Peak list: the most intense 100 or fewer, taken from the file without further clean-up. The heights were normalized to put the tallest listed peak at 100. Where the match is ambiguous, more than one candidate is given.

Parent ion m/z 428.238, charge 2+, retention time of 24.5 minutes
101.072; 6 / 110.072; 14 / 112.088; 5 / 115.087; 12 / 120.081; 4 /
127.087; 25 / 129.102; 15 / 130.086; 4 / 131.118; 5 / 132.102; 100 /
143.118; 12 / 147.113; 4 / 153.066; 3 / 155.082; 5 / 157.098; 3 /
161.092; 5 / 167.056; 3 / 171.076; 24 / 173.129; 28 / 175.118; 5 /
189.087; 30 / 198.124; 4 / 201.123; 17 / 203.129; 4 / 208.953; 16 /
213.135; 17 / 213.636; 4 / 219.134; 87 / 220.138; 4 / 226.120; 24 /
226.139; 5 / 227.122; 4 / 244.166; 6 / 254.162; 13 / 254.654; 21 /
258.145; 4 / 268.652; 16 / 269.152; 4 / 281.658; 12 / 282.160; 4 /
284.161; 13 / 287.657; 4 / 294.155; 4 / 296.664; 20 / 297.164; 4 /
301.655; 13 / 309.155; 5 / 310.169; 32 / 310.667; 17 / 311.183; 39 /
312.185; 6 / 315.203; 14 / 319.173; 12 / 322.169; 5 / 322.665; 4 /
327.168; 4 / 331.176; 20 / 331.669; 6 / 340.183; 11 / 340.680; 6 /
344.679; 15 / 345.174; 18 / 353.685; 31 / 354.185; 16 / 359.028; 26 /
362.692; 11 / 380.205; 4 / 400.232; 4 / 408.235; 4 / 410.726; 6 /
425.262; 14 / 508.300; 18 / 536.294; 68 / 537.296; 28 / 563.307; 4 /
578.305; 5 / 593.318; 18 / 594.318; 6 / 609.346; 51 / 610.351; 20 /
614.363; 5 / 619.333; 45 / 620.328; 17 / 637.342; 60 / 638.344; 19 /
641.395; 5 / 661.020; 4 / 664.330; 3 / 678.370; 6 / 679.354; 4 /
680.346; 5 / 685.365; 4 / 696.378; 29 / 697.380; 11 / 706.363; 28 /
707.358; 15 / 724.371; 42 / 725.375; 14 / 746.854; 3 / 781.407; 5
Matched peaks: y1 +L at 132.102; y2 +S at 219.134; b2 +GP at 155.082; b3 +R at 311.183; b4 +P at 408.235; b5 +Q at 536.294; b5++ at 268.652; b6 +T at 637.342; b6++ at 319.173; b7 +S at 724.371; b7++ at 362.692; y2-H2O at 201.123; b3-NH3 at 294.155; b6-H2O at 619.333; b6-H2O++ at 310.169; b7-H2O at 706.363; b7-H2O++ at 353.685; a2 at 127.087; a5 at 508.300; a6 at 609.346; a7 at 696.378; int. TS-CO at 161.092; int. TS-H2O at 171.076; int. TS at 189.087; int. PQ-CO at 198.124; int. PQ at 226.120; int. PR at 254.162; int. PQT-H2O at 309.155; int. PQT at 327.168; imm. Q at 101.072; imm. R-NH3 at 112.088; y2 M+1 at 220.138; int. PQ M+1 at 227.122; b5++ M+1 at 269.152; b6-H2O++ M+1 at 310.667; b3 M+1 at 312.185; b7-H2O++ M+1 at 354.185; b5 M+1 at 537.296; a6 M+1 at 610.351; b6 M+1 at 638.344; a7 M+1 at 697.380; b7 M+1 at 725.375
Peptide call: GPRPQTSL (98%)
Mods: none
Intensity explained: 65%
Bonds covered: 6 of 7
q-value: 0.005
Specificity: one end was not made by the enzyme
Residues whose order the peaks leave open: G1-P2

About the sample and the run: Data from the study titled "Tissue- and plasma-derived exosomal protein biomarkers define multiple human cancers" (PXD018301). Organisms in this study: Homo sapiens and Mus musculus. The study profiles the proteome of exosomes and exomeres from cancer cell lines, tissue explants, plasma and other bodily fluids to find pan-exosome markers and cancer-specific exosomal protein biomarkers. Sample conditions: strain: AsPC-1 (pancreatic cancer cell line); material: exosomes from cell culture supernatant; extract: sequential ultracentrifugation, tryptic digest. Protease used: trypsin. Precursors were fragmented using HCD.